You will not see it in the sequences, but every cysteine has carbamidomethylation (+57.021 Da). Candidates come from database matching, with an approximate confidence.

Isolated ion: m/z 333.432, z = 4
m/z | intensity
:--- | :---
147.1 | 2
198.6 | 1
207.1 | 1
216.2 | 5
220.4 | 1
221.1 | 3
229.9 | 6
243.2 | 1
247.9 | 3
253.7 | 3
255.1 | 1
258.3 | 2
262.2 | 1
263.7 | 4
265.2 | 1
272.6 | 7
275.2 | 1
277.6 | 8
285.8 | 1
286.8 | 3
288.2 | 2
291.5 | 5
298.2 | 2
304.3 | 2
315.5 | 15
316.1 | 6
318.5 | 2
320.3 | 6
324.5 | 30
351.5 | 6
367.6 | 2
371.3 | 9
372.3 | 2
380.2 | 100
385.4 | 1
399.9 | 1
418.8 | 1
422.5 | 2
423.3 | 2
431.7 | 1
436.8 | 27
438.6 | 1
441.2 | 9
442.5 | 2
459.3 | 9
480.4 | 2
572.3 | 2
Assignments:
ion	m/z
y6²⁺	380.2
y7²⁺	436.8
b4	459.3
b4-H2O	441.2
y6-H2O²⁺	371.3
b6²⁺	351.5
b5²⁺	286.8
b5	572.3
y4²⁺	258.3
Candidate peptides:
1. KNESLEDALRR (0.99)
Modifications: none
Monoisotopic mass: 1329.7001 Da
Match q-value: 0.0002
Protein match: Small ribosomal subunit protein bS21 (rpsU, A6QHB8)
Position in protein: 8-18
Taxon: Staphylococcus aureus

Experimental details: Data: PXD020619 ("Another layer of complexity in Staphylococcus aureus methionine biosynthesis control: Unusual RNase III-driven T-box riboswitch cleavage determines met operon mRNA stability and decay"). The sample analysed here came from Staphylococcus aureus subsp. aureus str. Newman. The protease used was trypsin. Precursors were fragmented using CID. MS2 resolution: low (0.5 m/z tolerance).